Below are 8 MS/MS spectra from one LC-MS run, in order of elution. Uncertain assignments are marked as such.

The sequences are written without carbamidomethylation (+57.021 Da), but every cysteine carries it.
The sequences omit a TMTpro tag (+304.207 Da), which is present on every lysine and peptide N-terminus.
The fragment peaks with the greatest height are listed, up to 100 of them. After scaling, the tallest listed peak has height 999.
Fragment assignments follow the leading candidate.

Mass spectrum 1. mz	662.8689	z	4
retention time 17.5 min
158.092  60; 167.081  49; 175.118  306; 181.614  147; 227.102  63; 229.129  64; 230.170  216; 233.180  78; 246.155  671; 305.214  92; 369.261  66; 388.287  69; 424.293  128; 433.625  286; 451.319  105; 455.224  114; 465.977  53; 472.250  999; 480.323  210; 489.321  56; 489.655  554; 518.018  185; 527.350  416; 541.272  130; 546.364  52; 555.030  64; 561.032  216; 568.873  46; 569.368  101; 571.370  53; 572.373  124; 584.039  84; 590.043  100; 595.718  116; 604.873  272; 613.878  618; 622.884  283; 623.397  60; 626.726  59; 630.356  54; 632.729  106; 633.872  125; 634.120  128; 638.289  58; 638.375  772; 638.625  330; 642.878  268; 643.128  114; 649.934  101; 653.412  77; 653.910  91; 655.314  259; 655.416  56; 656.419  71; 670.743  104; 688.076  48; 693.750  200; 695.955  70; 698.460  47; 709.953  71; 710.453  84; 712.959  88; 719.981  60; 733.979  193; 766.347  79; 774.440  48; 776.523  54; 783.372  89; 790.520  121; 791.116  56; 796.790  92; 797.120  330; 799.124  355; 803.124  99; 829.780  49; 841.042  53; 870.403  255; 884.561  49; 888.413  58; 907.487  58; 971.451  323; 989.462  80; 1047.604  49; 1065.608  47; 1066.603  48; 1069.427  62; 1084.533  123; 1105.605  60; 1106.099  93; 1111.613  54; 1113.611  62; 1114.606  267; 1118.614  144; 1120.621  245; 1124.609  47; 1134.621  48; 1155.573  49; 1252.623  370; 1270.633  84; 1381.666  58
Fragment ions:
175.118 y1+ +R
246.155 y2+ +A
472.250 y4+ +PE
1069.427 y9+
369.261 b1++ +K
649.934 b3++ +KE
433.625 b3+++
698.460 b4++ +P
465.977 b4+++
733.979 b5++ +A
489.655 b5+++
790.520 b6++ +I
527.350 b6+++
841.042 b7++ +T
561.032 b7+++
884.561 b8++ +S
590.043 b8+++
632.729 b9+++ +Q
670.743 b10+++ +N
158.092 y1-NH3+
229.129 y2-NH3+
455.224 y4-NH3+
541.272 y5-H3PO4+
655.314 y6-H3PO4+
783.372 y7-H3PO4+
870.403 y8-H3PO4+
971.451 y9-H3PO4+
1084.533 y10-H3PO4+
1155.573 y11-H3PO4+
1252.623 y12-H3PO4+
1381.666 y13-H3PO4+
907.487 y14-H3PO4++
638.375 prec-H3PO4++++
227.102 int(EP)
305.214 cleaved tag
638.625 prec-H3PO4++++ M+1
Best candidate: KKEPAITSQNS[Phospho]PEAR - 99%
PTMs: phosphorylation on S11

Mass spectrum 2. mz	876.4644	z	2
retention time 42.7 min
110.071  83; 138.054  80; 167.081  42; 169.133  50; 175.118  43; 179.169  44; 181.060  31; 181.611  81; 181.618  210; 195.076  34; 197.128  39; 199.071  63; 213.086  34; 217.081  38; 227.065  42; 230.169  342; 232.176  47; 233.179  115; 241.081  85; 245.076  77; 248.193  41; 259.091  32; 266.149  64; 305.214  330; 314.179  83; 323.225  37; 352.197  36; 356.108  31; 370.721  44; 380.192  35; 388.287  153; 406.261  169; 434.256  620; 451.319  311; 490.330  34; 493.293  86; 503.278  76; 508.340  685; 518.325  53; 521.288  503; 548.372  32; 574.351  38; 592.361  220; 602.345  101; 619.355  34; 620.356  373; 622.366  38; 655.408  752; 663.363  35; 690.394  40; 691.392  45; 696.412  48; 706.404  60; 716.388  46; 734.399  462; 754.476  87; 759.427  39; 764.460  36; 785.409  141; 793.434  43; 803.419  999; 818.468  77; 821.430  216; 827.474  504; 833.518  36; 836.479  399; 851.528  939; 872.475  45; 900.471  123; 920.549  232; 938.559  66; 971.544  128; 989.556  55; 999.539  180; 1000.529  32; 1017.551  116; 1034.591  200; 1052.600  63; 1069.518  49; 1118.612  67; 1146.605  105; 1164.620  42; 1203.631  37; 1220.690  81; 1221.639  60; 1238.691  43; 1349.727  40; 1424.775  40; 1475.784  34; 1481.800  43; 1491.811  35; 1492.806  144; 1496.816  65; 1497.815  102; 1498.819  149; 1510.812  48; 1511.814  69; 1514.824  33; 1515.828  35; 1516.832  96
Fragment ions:
451.319 y1+ +K
508.340 y2+ +G
655.408 y3+ +F
754.476 y4+ +V
851.528 y5+ +P
434.256 b1+ +E
521.288 b2+ +S
620.356 b3+ +V
734.399 b4+ +N
490.330 y2-H2O+
920.549 y6-H3PO4+
1034.591 y7-H3PO4+
1220.690 y9-H3PO4+
503.278 b2-H2O+
602.345 b3-H2O+
716.388 b4-H2O+
803.419 b5-H3PO4+
900.471 b6-H3PO4+
999.539 b7-H3PO4+
1146.605 b8-H3PO4+
1203.631 b9-H3PO4+
406.261 a1+
493.293 a2+
592.361 a3+
706.404 a4+
827.474 prec-H3PO4++
169.133 int(PV-CO)
197.128 int(PV)
305.214 cleaved tag
Best candidate: ESVNS[Phospho]PVFGK - 99%
PTMs: phosphorylation on S5

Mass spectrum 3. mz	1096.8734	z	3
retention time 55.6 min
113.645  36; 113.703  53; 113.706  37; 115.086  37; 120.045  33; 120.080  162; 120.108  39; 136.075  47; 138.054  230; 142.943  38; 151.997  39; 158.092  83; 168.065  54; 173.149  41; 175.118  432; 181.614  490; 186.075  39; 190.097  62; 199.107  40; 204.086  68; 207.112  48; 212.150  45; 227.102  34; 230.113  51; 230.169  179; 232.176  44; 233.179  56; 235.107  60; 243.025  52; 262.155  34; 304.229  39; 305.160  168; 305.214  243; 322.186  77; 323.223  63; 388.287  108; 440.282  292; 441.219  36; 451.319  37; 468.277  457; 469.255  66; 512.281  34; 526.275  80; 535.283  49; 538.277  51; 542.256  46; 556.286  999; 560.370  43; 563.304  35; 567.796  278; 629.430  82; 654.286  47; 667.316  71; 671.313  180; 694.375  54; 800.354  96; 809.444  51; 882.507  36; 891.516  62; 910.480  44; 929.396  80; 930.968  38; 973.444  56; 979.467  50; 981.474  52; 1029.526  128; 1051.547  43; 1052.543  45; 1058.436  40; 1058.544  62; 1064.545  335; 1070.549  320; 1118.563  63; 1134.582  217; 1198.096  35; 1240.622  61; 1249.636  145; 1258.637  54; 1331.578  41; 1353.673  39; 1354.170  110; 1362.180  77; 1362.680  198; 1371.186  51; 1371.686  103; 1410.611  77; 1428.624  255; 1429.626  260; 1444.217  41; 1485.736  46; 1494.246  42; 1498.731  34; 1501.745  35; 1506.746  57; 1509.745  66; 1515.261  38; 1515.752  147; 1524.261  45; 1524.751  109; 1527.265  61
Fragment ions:
175.118 y1+ +R
322.186 y2+ +F
469.255 y3+ +F
556.286 y4+ +S
671.313 y5+ +D
800.354 y6+ +E
929.396 y7+ +E
1058.436 y8+ +E
1331.578 y11+ +SSV
1428.624 y12+ +P
930.968 y13++ +K
468.277 b1+ +Y
694.375 b3+ +PE
1051.547 b6+ +SNR
526.275 b6++
158.092 y1-NH3+
305.160 y2-NH3+
538.277 y4-H2O+
654.286 y5-NH3+
1410.611 y12-H2O+
1070.549 y16-H3PO4++
1362.180 y21-H3PO4++
1134.582 b7-H3PO4+
567.796 b7-H3PO4++
440.282 a1+
199.107 int(PE-CO)
207.112 int(SF-CO)
227.102 int(PE)
235.107 int(SF)
629.430 int(PVK)
120.080 immonium F
136.075 immonium Y
305.214 cleaved tag
1052.543 b6+ M+1
1362.680 y21-H3PO4++ M+1
1429.626 y12+ M+1
Best candidate: YPESNRT[Phospho]PVKPSSVEEEDSFFR - 99%
PTMs: phosphorylation on T7

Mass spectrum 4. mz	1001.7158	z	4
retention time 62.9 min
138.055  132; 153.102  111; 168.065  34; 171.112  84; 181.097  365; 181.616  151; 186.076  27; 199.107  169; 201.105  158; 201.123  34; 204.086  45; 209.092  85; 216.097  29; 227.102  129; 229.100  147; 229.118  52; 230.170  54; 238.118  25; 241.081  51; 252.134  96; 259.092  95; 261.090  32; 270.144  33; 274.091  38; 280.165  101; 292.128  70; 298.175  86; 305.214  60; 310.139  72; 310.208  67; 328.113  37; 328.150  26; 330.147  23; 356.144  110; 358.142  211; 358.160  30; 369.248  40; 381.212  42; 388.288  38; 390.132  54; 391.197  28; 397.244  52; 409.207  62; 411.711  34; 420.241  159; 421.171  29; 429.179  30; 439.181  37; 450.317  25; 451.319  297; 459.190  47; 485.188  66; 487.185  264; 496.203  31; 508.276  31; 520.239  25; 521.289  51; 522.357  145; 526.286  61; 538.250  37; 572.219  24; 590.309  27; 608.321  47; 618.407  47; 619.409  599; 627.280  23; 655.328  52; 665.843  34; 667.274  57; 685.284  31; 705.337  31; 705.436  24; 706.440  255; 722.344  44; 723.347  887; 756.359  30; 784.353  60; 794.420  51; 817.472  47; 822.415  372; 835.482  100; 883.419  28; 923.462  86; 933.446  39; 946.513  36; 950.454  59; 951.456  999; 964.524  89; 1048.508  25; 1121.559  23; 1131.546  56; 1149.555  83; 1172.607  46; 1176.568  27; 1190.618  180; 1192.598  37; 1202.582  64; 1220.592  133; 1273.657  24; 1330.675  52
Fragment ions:
451.319 y1+ +K
522.357 y2+ +A
619.409 y3+ +P
310.208 y3++
706.440 y4+ +S
835.482 y5+ +E
964.524 y6+ +E
1190.618 y8+ +PE
420.241 b1+ +D
521.289 b2+ +T
608.321 b3+ +S
723.347 b4+ +D
822.415 b5+ +V
951.456 b6+ +E
1048.508 b7+ +P
1149.555 b8+ +T
1220.592 b9+ +A
817.472 y5-H2O+
946.513 y6-H2O+
1172.607 y8-H2O+
1273.657 y9-H3PO4+
1330.675 y10-H3PO4+
665.843 y10-H3PO4++
590.309 b3-H2O+
705.337 b4-H2O+
933.446 b6-H2O+
1131.546 b8-H2O+
1202.582 b9-H2O+
794.420 a5+
923.462 a6+
1121.559 a8+
1192.598 a9+
171.112 int(PT-CO)
181.097 int(PT-H2O)
199.107 int(PT)
201.105 int(PM-CO)
201.123 int(TV)
209.092 int(EP-H2O)
216.097 int(SQ)
227.102 int(EP)
229.100 int(PM)
229.118 int(VE)
241.081 int(EE-H2O)
252.134 int(PTA-H2O)
259.092 int(EE)
261.090 int(ME)
270.144 int(PTA)
280.165 int(PTV-H2O)
298.175 int(PTV)
310.139 int(EPT-H2O)
328.150 int(EPT)
356.144 int(EEP)
358.142 int(PME)
358.160 int(VEE)
390.132 int(MEE)
397.244 int(PTVV)
429.179 int(APME)
485.188 int(PEEE)
487.185 int(PMEE)
526.286 int(PTVVE)
572.219 int(PEEES)
627.280 int(PTAPME)
655.328 int(PTVVEE)
685.284 int(PMEEPT)
305.214 cleaved tag
Best candidate: DTSDVEPTAPMEEPTVVEESQGT[Phospho]PEEESPAK - 98%
PTMs: phosphorylation on T23

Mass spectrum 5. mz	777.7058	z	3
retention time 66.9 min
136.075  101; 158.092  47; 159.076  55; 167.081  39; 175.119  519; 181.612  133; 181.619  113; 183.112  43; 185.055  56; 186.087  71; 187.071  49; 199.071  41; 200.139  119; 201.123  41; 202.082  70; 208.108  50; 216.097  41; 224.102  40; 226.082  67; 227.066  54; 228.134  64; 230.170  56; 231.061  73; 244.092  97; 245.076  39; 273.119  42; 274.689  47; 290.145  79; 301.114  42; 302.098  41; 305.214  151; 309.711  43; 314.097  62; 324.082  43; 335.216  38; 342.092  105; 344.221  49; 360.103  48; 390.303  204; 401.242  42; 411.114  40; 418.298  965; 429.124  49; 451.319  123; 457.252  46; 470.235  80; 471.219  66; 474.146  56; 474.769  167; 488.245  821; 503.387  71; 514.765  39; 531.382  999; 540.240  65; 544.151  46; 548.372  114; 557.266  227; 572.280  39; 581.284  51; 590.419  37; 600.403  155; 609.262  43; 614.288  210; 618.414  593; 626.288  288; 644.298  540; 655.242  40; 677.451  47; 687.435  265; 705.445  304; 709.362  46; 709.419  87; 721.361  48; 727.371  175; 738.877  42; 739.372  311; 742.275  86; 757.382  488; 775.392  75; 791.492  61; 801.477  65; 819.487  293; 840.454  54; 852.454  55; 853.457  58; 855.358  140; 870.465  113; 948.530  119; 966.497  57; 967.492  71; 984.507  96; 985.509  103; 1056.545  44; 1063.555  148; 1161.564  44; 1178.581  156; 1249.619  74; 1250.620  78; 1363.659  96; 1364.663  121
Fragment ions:
175.119 y1+ +R
290.145 y2+ +D
488.245 y4+ +PT
655.242 y5+ +S[Phospho]
742.275 y6+ +S
855.358 y7+ +L
418.298 b1+ +L
531.382 b2+ +L
618.414 b3+ +S
705.445 b4+ +S
819.487 b5+ +N
948.530 b6+ +E
1063.555 b7+ +D
1178.581 b8+ +D
1249.619 b9+ +A
1363.659 b10+ +N
158.092 y1-NH3+
273.119 y2-NH3+
470.235 y4-H2O+
471.219 y4-NH3+
557.266 y5-H3PO4+
644.298 y6-H3PO4+
757.382 y7-H3PO4+
870.465 y8-H3PO4+
984.507 y9-H3PO4+
600.403 b3-H2O+
687.435 b4-H2O+
801.477 b5-H2O+
1161.564 b8-NH3+
390.303 a1+
503.387 a2+
590.419 a3+
677.451 a4+
791.492 a5+
159.076 int(DA-CO)
183.112 int(LS-H2O)
186.087 int(AN)
187.071 int(DA)
200.139 int(NI-CO)
201.123 int(LS)
202.082 int(SN)
216.097 int(NE-CO)
226.082 int(NE-H2O)
227.066 int(ED-H2O)
228.134 int(NI)
231.061 int(DD)
244.092 int(NE)
245.076 int(ED)
301.114 int(DAN)
302.098 int(DDA)
342.092 int(EDD-H2O)
360.103 int(EDD)
474.146 int(NEDD)
305.214 cleaved tag
985.509 y9-H3PO4+ M+1
1250.620 b9+ M+1
1364.663 b10+ M+1
Best candidate: LLSSNEDDANILSS[Phospho]PTDR - 99%
PTMs: phosphorylation on S14

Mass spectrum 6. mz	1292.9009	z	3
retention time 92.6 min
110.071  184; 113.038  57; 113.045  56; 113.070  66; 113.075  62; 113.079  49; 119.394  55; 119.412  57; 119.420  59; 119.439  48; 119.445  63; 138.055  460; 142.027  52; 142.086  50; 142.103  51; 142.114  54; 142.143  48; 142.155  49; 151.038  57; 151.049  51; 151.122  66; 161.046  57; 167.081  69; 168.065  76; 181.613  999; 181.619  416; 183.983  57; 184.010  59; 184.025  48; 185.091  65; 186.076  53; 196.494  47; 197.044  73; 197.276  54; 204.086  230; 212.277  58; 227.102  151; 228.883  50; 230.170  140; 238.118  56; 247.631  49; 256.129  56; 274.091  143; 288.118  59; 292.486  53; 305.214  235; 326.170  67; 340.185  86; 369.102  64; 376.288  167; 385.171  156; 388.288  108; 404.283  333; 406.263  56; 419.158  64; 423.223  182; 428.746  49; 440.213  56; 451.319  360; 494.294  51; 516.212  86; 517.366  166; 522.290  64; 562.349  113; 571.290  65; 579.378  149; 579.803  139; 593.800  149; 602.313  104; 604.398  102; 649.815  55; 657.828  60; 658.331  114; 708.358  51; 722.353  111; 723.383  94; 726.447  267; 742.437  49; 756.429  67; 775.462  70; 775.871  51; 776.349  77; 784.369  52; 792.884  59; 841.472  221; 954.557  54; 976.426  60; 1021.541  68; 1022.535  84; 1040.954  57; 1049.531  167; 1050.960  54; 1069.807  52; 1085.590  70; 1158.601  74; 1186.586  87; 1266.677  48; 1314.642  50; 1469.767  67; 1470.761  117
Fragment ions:
451.319 y1+ +K
579.378 y2+ +Q
726.447 y3+ +F
841.472 y4+ +D
954.557 y5+ +I
1085.590 y6+ +M
1469.767 y10+
404.283 b1+ +V
517.366 b2+ +L
604.398 b3+ +S
775.462 b5+ +GN
1049.531 b7+ +CN
1186.586 b8+ +H
593.800 b8++
1314.642 b9+ +Q
657.828 b9++
722.353 b10++ +E
562.349 y2-NH3+
376.288 a1+
1021.541 a7+
1158.601 a8+
238.118 int(PSA-H2O)
256.129 int(PSA)
288.118 int(EGT)
340.185 int(ELP)
385.171 int(PSAE)
419.158 int(SAEM)
516.212 int(PSAEM)
110.071 immonium H
305.214 cleaved tag
1470.761 y10+ M+1
Best candidate: VLSGNCNHQEGTS[Phospho]S[Phospho]DDELPSAEMIDFQK - 45% or VLSGNCNHQEGT[Phospho]S[Phospho]SDDELPSAEMIDFQK - 20% or VLSGNCNHQEGT[Phospho]SS[Phospho]DDELPSAEMIDFQK - 20%
The fragments leave the site open.

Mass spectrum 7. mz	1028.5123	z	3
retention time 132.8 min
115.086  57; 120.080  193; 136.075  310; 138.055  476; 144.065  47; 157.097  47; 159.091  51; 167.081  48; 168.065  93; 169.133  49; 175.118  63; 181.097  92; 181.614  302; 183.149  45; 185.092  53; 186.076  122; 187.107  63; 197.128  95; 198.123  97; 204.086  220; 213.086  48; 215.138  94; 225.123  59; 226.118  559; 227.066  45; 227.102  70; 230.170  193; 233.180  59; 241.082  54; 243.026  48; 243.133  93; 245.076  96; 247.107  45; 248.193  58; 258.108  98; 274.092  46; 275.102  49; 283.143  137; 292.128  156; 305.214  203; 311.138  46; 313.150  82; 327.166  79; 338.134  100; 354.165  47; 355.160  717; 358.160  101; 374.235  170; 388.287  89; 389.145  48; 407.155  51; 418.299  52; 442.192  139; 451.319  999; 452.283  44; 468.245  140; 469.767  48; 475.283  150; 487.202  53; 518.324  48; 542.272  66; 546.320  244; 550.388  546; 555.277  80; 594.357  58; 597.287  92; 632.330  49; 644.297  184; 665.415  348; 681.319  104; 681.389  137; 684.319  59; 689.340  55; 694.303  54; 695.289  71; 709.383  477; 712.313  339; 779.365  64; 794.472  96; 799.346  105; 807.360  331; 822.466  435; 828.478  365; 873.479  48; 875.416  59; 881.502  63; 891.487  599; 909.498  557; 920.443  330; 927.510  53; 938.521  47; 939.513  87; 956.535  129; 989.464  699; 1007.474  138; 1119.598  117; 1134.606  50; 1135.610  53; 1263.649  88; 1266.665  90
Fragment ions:
451.319 y1+ +K
550.388 y2+ +V
665.415 y3+ +D
828.478 y4+ +Y
956.535 y5+ +Q
1119.598 y6+ +Y
1266.665 y7+ +F
644.297 b3+ +S[Phospho]TA
807.360 b4+ +Y
920.443 b5+ +L
1007.474 b6+ +S
938.521 y5-H2O+
939.513 y5-NH3+
469.767 y5-H2O++
475.283 b2-H3PO4+
546.320 b3-H3PO4+
709.383 b4-H3PO4+
822.466 b5-H3PO4+
909.498 b6-H3PO4+
989.464 b6-H2O+
1134.606 b8-H3PO4+
1263.649 b9-H3PO4+
779.365 a4+
157.097 int(SP-CO)
167.081 int(SP-H2O)
185.092 int(SP)
198.123 int(PQ-CO)
215.138 int(EL-CO)
225.123 int(EL-H2O)
226.118 int(PQ)
227.066 int(ED-H2O)
243.133 int(EL)
245.076 int(ED)
258.108 int(QE)
283.143 int(FY-CO)
292.128 int(YQ)
311.138 int(FY)
313.150 int(SPQ)
355.160 int(PQE)
358.160 int(LED)
407.155 int(QYD)
442.192 int(SPQE)
468.245 int(PQEL)
487.202 int(ELED)
597.287 int(PQELE)
712.313 int(PQELED)
120.080 immonium F
136.075 immonium Y
305.214 cleaved tag
1135.610 b8-H3PO4+ M+1
Best candidate: S[Phospho]TAYLSPQELEDVFYQYDVK - 75% or ST[Phospho]AYLSPQELEDVFYQYDVK - 25%
The fragments leave the site open.

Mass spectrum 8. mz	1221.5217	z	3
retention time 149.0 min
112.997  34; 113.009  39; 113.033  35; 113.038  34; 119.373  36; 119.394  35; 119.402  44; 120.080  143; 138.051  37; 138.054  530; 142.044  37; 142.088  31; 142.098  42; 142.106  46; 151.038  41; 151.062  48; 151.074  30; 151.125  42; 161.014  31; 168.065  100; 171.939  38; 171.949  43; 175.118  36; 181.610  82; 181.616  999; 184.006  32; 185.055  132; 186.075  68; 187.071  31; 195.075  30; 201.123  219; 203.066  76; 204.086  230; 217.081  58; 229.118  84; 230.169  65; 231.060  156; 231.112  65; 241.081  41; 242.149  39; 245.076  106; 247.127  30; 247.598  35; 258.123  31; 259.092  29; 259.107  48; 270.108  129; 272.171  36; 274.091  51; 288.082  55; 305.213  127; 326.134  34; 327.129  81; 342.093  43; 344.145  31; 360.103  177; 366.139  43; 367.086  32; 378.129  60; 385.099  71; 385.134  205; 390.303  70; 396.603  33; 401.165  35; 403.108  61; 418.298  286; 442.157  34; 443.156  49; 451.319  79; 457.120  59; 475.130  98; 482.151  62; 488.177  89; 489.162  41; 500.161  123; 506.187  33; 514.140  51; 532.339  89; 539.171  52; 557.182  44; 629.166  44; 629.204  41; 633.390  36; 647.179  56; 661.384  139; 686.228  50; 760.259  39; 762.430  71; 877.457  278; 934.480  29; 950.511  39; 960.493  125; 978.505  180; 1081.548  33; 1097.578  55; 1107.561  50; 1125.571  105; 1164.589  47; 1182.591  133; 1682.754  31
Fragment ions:
247.127 y2+ +DI
418.298 b1+ +I
532.339 b2+ +N
661.384 b3+ +E
762.430 b4+ +T
877.457 b5+ +D
978.505 b6+ +T
1125.571 b7+ +F
1182.591 b8+ +G
229.118 y2-H2O+
344.145 y3-H2O+
960.493 b6-H2O+
1107.561 b7-H2O+
1164.589 b8-H2O+
390.303 a1+
633.390 a3+
950.511 a6+
1097.578 a7+
270.108 int(PGD)
288.082 int(GDD)
327.129 int(GPGD)
342.093 int(DDE-H2O)
360.103 int(DDE)
378.129 int(FDD)
385.134 int(PGDD)
401.165 int(DDIG)
403.108 int(GDDD)
475.130 int(DDDE)
500.161 int(PGDDD)
506.187 int(QFDD)
629.204 int(PGDDDE)
120.080 immonium F
305.213 cleaved tag
Best candidate: INETDTFGPGDDDEIQFDDIGDDDEDIDDI - 90%
PTMs: only the fixed ones

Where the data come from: Biological source: Homo sapiens. Conditions of this sample: strain: RPE1; material: cells; tmt mix: wild type and Cdh1 mutant, barasertib and untreated. Proteins were proteolysed with trypsin. Spectra were recorded on Orbitrap Eclipse using HCD fragmentation.